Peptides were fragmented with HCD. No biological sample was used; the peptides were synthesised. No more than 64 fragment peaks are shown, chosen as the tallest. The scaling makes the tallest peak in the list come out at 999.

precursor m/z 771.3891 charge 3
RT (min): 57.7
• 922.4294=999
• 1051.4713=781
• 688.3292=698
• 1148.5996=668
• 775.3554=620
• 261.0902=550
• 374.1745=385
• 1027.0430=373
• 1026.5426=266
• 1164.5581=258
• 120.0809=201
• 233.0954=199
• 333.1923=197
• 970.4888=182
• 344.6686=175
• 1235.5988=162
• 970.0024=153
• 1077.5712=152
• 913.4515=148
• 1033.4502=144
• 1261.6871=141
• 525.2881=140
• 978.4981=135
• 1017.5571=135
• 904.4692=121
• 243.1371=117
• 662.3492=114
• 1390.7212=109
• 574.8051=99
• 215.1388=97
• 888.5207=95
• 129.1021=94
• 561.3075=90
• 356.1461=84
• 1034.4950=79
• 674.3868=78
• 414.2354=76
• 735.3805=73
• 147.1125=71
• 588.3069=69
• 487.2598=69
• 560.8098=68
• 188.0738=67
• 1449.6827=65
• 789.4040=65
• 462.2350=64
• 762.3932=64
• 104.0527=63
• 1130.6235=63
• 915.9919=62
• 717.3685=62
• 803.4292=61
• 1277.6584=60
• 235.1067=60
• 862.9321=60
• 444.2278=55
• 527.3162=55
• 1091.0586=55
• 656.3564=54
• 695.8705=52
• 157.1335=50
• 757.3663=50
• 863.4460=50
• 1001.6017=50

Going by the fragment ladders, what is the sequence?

The precursor is at m/z 771.3891, its charge is 3+, and its neutral mass is 2311.145 Da.

We read the y series from the C-terminus, starting from water plus a proton (19.018):
y1 147.1125: +128.0947 = K
y2 333.1923: +186.0798 = W
y3 462.2350: +129.0427 = E
y5 688.3292: +226.0942 = a gap consistent with E + P
y6 775.3554: +87.0262 = S
y7 922.4294: +147.0740 = F
y8 1051.4713: +129.0419 = E
y9 1164.5581: +113.0868 = L/I
y10 1235.5988: +71.0407 = A
y12 1449.6827: +214.0839 = a gap consistent with D + V
MH+ minus the last y ion: 862.47 = unidentified residues

b series from the N-terminal end, starting value H+ (1.007):
b2 261.0902: +260.0829 = a gap consistent with E + M
b3 374.1745: +113.0843 = L/I
b4 487.2598: +113.0853 = L/I
b5 588.3069: +101.0471 = T
b6 735.3805: +147.0736 = F
b8 978.4981: +243.1176 = a gap consistent with D + K, or G + W, or R + S
b9 1077.5712: +99.0731 = V
b10 1148.5996: +71.0284 = A
b11 1261.6871: +113.0875 = L/I
b12 1390.7212: +129.0341 = E

Given the precursor mass, the b ion at 735.3805 and the y ion at 1449.6827 break bonds that are 128.10 apart: K
Given the precursor mass, the b ion at 978.4981 and the y ion at 1449.6827 break bonds that are 115.02 apart: D

Partial sequence: [gap 260.0829]LLTFKDVALEFS[gap 226.0942]EWK. I and L are not distinguished.

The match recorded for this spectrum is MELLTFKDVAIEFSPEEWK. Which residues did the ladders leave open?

- ME: calculated 260.083, observed 260.0829
- PE: calculated 226.095, observed 226.0942
Whole peptide: calculated 2311.145 Da, measured 2311.145.

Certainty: very high
Peak assignments: y1 (147.11), y2 (333.19), y3 (462.24), y5 (688.33), y5++ (344.67), y6 (775.36), y7 (922.43), y8 (1051.47), y9 (1164.56), y10 (1235.60), y12 (1449.68), y13++ (789.40), y14++ (862.93), y15++ (913.45), y16++ (970.00), y17++ (1026.54), y18++ (1091.06), b2 (261.09), b3 (374.17), b4 (487.26), b5 (588.31), b6 (735.38), b8 (978.50), b9 (1077.57), b10 (1148.60), b10++ (574.81), b11 (1261.69), b12 (1390.72), b12++ (695.87), y1-H2O (129.10), y3-H2O (444.23), y8-H2O (1033.45), b6-H2O (717.37), a2 (233.10), internal-LT (215.14), internal-FS (235.11), internal-PEE (356.15), internal-KDVA (414.24), M immonium (104.05), F immonium (120.08), y17++ 13C (1027.04)